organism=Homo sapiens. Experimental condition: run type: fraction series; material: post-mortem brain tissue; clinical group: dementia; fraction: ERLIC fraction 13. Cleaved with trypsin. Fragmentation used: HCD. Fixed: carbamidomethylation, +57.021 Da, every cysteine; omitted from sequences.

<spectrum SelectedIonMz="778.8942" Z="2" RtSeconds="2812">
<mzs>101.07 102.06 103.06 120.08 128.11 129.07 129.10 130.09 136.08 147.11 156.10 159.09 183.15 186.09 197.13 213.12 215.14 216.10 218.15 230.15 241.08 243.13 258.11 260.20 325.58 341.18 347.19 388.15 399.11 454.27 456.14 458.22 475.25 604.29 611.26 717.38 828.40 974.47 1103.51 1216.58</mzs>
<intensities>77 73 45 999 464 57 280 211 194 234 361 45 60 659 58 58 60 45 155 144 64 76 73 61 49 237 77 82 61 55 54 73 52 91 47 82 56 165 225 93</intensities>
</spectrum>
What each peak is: {"y1": 147.11, "y2": 218.15, "y3": 347.19, "y4": 475.25, "y5": 604.29, "y6": 717.38, "y8": 974.47, "y9": 1103.51, "b1": 156.10, "b2": 213.12, "b3": 341.18, "b4": 454.27, "y1-H2O": 129.10, "y1-NH3": 130.09, "y4-NH3": 458.22, "y7-NH3": 828.40, "a1": 128.11, "GQ internal": 186.09, "LE-CO internal": 215.14, "LE internal": 243.13, "EQ internal": 258.11, "Imm-Q": 101.07, "Imm-E": 102.06}
Proposed peptide: (+42.01)-IGQLEEQLEQEAK, probability 0.99
Mods: acetylation on the N-terminus
Calculated monoisotopic mass: 1555.7730 Da
Mass error: +0.6 ppm
Matched intensity: 64%
Cleavages seen: 11 of 12
Organism: Homo sapiens
Measured neutral mass: 1555.774 Da